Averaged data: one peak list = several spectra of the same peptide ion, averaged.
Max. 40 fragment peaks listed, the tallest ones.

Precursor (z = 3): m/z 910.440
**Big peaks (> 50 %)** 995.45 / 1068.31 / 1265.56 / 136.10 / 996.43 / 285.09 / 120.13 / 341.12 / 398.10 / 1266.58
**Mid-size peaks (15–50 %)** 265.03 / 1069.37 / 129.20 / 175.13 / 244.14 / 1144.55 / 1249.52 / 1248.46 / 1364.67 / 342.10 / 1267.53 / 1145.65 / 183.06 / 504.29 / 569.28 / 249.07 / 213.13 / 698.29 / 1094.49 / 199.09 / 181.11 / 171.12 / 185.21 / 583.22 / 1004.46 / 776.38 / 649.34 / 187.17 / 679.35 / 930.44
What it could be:
- HSLGM[Oxidation]SFYEPTVVGNVSNDMLLFR [strong, 90%]
Modified residues: oxidation on M5
Formula: C121H185N31O37S2
Matched intensity: 43%
Order not fixed by the main ion series: H1-F7, Y8-E9, T11-V12, G14-N15, S17-D19, M20-F23
Fragment matches: {"imm(F)": 120.13, "imm(Y)": 136.10, "y1": 175.13, "b10 2+": 583.22, "y5": 679.35, "b7": 776.38, "y8": 995.45, "y8 M+1": 996.43, "b9": 1068.31, "b9 M+1": 1069.37, "y9": 1094.49, "b11-H2O": 1248.46, "y11": 1265.56, "y12": 1364.67}

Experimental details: Sample organism: Zea mays. Method used for fragmentation: HCD. MS2 resolution: low (0.5 m/z tolerance).